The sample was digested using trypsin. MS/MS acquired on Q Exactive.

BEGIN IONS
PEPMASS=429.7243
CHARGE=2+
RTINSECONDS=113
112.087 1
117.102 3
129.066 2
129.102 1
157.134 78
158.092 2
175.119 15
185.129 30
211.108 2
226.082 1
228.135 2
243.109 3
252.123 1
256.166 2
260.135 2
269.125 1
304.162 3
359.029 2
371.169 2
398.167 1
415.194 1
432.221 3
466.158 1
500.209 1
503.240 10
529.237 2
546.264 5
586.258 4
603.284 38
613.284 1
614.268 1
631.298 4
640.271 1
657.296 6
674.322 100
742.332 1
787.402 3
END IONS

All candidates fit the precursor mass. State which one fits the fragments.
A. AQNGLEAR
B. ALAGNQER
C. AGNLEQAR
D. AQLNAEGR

B, sequence ALAGNQER.

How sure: confident
Assignments: 112.09 imm. R-NH3, 129.07 internal AG, 157.13 a2, 158.09 y1-NH3, 175.12 y1, 185.13 b2, 243.11 internal NQ, 256.17 b3, 304.16 y2, 371.17 internal AGNQ, 415.19 y3-NH3, 432.22 y3, 529.24 y4-NH3, 546.26 y4, 586.26 y5-NH3, 603.28 y5, 657.30 y6-NH3, 674.32 y6, 787.40 y7